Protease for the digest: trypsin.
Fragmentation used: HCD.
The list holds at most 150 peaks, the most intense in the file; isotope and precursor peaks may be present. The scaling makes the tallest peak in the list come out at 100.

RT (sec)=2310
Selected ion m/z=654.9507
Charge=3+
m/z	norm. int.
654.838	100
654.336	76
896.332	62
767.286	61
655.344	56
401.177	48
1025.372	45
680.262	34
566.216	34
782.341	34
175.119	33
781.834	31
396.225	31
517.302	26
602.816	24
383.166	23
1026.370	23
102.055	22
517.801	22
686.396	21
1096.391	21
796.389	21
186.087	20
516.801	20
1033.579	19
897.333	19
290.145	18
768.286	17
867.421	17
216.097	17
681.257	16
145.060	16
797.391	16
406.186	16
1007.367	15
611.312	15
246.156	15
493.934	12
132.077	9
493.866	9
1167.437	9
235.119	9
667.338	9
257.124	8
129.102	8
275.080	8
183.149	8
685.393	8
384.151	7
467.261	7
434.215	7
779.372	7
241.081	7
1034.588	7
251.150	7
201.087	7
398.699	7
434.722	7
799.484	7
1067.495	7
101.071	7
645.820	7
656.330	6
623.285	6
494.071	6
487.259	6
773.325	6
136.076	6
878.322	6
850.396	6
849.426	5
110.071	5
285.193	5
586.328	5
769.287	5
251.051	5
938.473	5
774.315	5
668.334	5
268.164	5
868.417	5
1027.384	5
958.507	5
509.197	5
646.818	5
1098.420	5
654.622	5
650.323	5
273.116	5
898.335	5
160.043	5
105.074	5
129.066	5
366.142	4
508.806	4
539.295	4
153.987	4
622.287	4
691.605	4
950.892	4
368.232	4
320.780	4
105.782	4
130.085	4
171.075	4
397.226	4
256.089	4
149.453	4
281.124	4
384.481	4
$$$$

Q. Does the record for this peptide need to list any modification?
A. Yep: carbamidomethylation on C16 and carbamidomethylation on C17.

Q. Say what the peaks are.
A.
y1 +R 175.119
y2 +A 246.156
y3 +C[+57.0215] 406.186
y4 +C[+57.0215] 566.216
y5 +N 680.262
y6 +S 767.286
y6++ 384.151
y7 +E 896.332
y8 +E 1025.372
y9 +A 1096.391
y10 +A 1167.437
y14++ 781.834
b2 +SG 145.060
b3 +A 216.097
b4 +G 273.116
b5 +Q 401.177
b7 +PL 611.312
b9 +GQ 796.389
b10 +A 867.421
b11 +A 938.473
b12 +E 1067.495
y7-H2O 878.322
y8-H2O 1007.367
y14-NH3++ 773.325
b5-H2O 383.166
b8-H2O 650.323
b9-NH3 779.372
b10-H2O 849.426
b10-NH3 850.396
internal GA 129.066
internal GQ 186.087
internal AE 201.087
internal AGQ 257.124
internal PLG 268.164
internal NC[+57.0215] 275.080
internal GQPL 396.225
internal PLGQA 467.261
imm(Q) 101.071
imm(E) 102.055
internal GQPL isotope 397.226
y6 isotope 768.286
y6 2nd isotope 769.287
y14++ isotope 782.341
b9 isotope 797.391
b10 isotope 868.417
y7 isotope 897.333
y7 2nd isotope 898.335
y8 isotope 1026.370

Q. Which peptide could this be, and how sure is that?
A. SGAGQPLGQAAEESNC[+57.0215]C[+57.0215]AR, 99%